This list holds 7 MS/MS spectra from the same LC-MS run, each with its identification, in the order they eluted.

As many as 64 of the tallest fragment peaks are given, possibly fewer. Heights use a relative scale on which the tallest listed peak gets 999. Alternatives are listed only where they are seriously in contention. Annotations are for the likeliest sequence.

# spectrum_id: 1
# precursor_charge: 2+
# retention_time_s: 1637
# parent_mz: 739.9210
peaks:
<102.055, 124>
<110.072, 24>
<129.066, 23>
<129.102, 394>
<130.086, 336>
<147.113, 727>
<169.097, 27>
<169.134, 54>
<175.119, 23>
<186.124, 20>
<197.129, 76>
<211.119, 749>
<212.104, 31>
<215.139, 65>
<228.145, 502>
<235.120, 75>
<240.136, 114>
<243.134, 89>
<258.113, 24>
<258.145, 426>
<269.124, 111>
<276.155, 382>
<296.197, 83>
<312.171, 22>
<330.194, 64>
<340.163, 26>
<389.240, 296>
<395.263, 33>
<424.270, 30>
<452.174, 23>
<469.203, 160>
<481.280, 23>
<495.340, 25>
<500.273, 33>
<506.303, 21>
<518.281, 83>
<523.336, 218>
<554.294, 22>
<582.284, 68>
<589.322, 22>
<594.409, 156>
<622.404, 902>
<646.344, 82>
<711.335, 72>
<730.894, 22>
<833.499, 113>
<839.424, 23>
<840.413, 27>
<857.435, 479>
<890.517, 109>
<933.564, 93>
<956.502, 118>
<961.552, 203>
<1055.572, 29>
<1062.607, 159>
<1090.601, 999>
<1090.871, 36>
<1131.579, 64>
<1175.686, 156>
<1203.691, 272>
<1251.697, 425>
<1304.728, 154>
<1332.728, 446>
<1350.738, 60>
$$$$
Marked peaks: 147.113 -> y1, 276.155 -> y2, 389.240 -> y3, 518.281 -> y4, 589.322 -> y5, 646.344 -> y6, 857.435 -> y8, 956.502 -> y9, 1055.572 -> y10, 1251.697 -> y12, 228.145 -> b2, 424.270 -> b4, 523.336 -> b5, 622.404 -> b6, 833.499 -> b8, 890.517 -> b9, 961.552 -> b10, 481.280 -> b10++, 1090.601 -> b11, 1203.691 -> b12, 1332.728 -> b13, 129.102 -> y1-H2O, 130.086 -> y1-NH3, 258.145 -> y2-H2O, 500.273 -> y4-H2O, 839.424 -> y8-H2O, 840.413 -> y8-NH3, 211.119 -> b2-NH3, 506.303 -> b5-NH3, 495.340 -> a5, 594.409 -> a6, 933.564 -> a10, 1062.607 -> a11, 1175.686 -> a12, 1304.728 -> a13, 129.066 -> int(GA), 169.134 -> int(PV-CO), 197.129 -> int(PV), 212.104 -> int(PN), 215.139 -> int(EL-CO), 243.134 -> int(EL), 269.124 -> int(PNG), 296.197 -> int(PVV), 340.163 -> int(PNGA), 395.263 -> int(PVVV), 469.203 -> int(PNGAE), 582.284 -> int(PNGAEL), 102.055 -> imm E
Best candidate: ARPVVVPNGAELEK
Estimated probability: 99%

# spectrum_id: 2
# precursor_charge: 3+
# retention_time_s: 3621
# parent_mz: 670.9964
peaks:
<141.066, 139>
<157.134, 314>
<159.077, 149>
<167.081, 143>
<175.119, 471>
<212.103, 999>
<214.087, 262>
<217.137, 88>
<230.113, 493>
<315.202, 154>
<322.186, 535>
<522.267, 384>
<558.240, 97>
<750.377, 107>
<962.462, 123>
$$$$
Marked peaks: 175.119 -> y1, 322.186 -> y2, 522.267 -> y4, 750.377 -> y6, 962.462 -> y8, 159.077 -> b2, 230.113 -> b3, 141.066 -> b2-H2O, 212.103 -> b3-H2O
Best candidate: ASAIFM[Oxidation]QAGRPDLDAEFR
Estimated probability: 90%

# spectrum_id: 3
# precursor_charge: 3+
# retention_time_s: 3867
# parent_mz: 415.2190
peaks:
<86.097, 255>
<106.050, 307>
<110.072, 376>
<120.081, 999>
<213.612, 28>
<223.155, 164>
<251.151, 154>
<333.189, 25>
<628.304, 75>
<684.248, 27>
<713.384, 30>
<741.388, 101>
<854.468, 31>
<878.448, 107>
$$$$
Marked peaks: 106.050 -> y1, 251.151 -> b2, 878.448 -> b8, 223.155 -> a2, 86.097 -> imm L/I, 110.072 -> imm H, 120.081 -> imm F
Best candidate: HLGDRLGELFS
Estimated probability: 90%

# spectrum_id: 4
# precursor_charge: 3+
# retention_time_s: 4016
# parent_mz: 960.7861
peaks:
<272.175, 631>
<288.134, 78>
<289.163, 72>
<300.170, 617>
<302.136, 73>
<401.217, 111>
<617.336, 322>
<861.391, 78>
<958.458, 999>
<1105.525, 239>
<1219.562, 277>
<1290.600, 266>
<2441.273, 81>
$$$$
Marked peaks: 289.163 -> y2, 617.336 -> y5, 958.458 -> y8, 1105.525 -> y9, 1219.562 -> y10, 1290.600 -> y11, 300.170 -> b2, 401.217 -> b3, 272.175 -> a2, 288.134 -> int(WT), 302.136 -> int(TEA)
Best candidate: IWTEATDEVQAAM[Oxidation]KANFPEDNTINR
Estimated probability: 90%

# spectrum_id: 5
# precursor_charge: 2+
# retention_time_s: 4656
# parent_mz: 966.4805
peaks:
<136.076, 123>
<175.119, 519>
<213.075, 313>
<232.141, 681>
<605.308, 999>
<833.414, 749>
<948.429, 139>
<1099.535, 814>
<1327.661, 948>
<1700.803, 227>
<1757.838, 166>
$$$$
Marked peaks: 175.119 -> y1, 232.141 -> y2, 605.308 -> y5, 833.414 -> y7, 948.429 -> y8, 1099.535 -> b11, 1327.661 -> b13, 1700.803 -> b16, 1757.838 -> b17
Best candidate: SEEGLRAGLADLDMIEGR
Estimated probability: 90%

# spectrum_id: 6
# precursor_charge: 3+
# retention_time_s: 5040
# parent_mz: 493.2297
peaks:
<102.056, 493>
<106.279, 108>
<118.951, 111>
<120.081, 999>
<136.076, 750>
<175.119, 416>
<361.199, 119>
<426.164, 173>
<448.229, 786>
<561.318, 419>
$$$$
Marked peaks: 175.119 -> y1, 361.199 -> y2, 448.229 -> y3, 561.318 -> y4, 426.164 -> b3, 102.056 -> imm E, 120.081 -> imm F, 136.076 -> imm Y
Best candidate: YFDYAEGALSWR
Estimated probability: 90%

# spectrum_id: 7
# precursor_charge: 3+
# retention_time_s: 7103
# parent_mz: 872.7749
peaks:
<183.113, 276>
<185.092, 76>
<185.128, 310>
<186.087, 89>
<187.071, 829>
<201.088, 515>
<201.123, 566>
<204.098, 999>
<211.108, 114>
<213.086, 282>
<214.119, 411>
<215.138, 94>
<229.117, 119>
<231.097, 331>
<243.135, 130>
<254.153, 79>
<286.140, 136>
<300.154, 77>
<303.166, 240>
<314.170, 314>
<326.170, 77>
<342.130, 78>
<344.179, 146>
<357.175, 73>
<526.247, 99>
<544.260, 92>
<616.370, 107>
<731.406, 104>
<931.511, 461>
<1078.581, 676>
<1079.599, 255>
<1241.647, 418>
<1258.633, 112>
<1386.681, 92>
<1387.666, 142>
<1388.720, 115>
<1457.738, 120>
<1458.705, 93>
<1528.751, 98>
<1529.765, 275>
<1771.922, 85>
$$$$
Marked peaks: 204.098 -> y2, 303.166 -> y3, 201.123 -> b2, 1258.633 -> b12, 1386.681 -> b13, 1528.751 -> b15, 186.087 -> y2-H2O, 187.071 -> y2-NH3, 286.140 -> y3-NH3, 183.113 -> b2-H2O, 300.154 -> int(AEV), 314.170 -> int(ALE), 326.170 -> int(LET-H2O), 344.179 -> int(LET)
Best candidate: ISSGSVEDIDRVQAALETELAEVNA
Estimated probability: 90%

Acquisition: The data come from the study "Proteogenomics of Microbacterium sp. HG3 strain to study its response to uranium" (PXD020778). Source species: Microbacterium sp. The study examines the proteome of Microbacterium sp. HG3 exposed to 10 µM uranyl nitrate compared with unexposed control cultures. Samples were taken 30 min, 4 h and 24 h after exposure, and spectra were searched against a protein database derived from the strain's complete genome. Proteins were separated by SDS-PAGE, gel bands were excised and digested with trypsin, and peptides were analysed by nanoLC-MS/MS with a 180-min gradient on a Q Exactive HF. Digest: trypsin. Recorded on Q Exactive HF.